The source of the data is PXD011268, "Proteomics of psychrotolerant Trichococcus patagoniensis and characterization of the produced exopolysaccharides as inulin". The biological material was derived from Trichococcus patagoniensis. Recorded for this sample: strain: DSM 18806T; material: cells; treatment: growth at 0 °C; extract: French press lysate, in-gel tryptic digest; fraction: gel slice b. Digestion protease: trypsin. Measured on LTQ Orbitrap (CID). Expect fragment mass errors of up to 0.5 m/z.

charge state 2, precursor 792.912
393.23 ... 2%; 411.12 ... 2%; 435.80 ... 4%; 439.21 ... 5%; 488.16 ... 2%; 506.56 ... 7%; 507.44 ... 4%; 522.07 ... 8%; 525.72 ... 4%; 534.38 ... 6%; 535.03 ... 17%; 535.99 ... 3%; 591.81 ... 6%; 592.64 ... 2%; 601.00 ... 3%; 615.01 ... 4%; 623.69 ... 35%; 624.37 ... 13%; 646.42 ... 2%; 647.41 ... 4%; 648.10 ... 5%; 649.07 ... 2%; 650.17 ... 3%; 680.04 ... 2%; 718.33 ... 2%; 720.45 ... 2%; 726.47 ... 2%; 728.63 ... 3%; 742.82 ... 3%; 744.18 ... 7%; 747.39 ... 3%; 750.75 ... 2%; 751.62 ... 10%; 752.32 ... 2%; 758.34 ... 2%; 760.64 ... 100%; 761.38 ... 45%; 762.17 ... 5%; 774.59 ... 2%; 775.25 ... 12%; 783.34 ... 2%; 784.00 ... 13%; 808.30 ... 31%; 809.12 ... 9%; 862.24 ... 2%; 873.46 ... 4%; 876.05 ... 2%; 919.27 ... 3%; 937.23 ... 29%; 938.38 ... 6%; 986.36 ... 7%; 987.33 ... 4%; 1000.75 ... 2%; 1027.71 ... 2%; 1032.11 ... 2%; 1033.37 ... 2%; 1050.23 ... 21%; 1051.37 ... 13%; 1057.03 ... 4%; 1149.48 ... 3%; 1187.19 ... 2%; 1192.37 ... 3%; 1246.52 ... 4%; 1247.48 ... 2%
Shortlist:
1) [Gln->pyro-Glu]-QNLPVLEGTKEM[Oxidation]AR	confident, 99%
Modifications: cyclisation to pyroglutamate on the N-terminus and oxidation on M12
Calculated monoisotopic mass: 1583.7977 Da
Cleavages seen: 8 of 13
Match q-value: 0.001
Source protein: Transketolase (C8U37_12017, A0A2T5ID67)
Residues whose order the peaks leave open: Q1-L3, G8-T9, M12-R14
Peak assignments:
m/z 522.07: y4
m/z 525.72: y9++
m/z 535.03: b5
m/z 535.99: b5 M+1
m/z 623.69: y11++
m/z 648.10: b6
m/z 649.07: b6 M+1
m/z 650.17: y5
m/z 784.00: p-H2O++
m/z 808.30: y7
m/z 809.12: y7 M+1
m/z 919.27: y8-H2O
m/z 937.23: y8
m/z 938.38: y8 M+1
m/z 1033.37: y9-NH3
m/z 1050.23: y9
m/z 1051.37: y9 M+1
m/z 1149.48: y10
m/z 1192.37: b11
m/z 1246.52: y11
m/z 1247.48: y11 M+1